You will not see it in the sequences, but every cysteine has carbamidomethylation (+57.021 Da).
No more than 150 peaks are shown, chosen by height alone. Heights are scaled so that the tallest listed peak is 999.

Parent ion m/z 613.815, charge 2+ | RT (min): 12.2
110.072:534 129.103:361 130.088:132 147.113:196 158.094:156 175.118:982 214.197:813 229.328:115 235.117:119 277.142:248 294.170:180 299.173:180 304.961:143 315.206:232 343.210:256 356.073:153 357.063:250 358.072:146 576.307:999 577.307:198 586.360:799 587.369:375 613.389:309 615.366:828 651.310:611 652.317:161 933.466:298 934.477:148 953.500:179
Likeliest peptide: HRELDGSGTVR
Confidence: very likely, 90%
Formula: C49H83N19O18; Theoretical neutral mass: 1225.6163 Da; Bond coverage: 3 of 10; From protein: Uncharacterized protein Rv0088 (Rv0088, P9WM73)
Ions assigned:
y1	175.118
y6	576.307
y9	933.466
b2	294.170
b5	651.310
y1-NH3	158.094
b2-NH3	277.142
immonium H	110.072
y6 M+1	577.307
b5 M+1	652.317
y9 M+1	934.477

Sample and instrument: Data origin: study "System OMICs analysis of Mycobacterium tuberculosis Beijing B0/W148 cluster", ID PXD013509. The material is from Mycobacterium tuberculosis. Sample conditions: material: cells; medium: Middlebrook 7H9 with OADC; extract: whole-cell lysate, in-gel trypsin digest. Protein cleavage by trypsin. Instrument for these spectra: Q Exactive.